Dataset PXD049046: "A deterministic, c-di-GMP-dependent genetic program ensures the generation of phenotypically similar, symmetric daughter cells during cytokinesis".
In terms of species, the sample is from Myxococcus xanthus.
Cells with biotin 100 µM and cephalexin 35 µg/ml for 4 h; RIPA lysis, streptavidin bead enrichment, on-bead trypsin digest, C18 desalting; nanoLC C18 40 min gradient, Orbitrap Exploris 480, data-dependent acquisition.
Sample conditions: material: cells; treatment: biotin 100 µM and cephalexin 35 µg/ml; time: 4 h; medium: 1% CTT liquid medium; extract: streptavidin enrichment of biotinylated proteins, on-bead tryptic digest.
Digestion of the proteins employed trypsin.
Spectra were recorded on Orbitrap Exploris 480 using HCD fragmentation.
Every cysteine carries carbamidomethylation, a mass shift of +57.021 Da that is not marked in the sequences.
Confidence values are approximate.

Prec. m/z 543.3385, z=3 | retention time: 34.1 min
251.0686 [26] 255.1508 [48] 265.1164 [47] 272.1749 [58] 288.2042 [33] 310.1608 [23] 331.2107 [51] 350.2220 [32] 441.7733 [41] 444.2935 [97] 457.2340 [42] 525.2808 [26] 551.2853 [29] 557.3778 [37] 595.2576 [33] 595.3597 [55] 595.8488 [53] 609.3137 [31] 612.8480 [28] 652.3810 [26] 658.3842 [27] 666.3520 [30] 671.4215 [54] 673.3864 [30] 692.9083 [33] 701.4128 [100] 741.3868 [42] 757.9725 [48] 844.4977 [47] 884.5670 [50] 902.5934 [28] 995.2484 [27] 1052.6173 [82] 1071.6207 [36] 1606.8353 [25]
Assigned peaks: 331.2107 y3, 350.2220 internal-VLH, 444.2935 y4, 557.3778 y5, 671.4215 y6, 692.9083 y13-NH3 2+, 701.4128 y13 2+, 757.9725 y14 2+, 844.4977 b8, 1052.6173 y10, 1071.6207 b10
Possible identities:
1. LLVLHGPNLNLLGVR (99%)
Modified residues: none
Formula: C75H130N22O18
Calculated mass: 1626.9933 Da
Precursor mass error: +0.2 ppm
Bonds covered: 8 of 14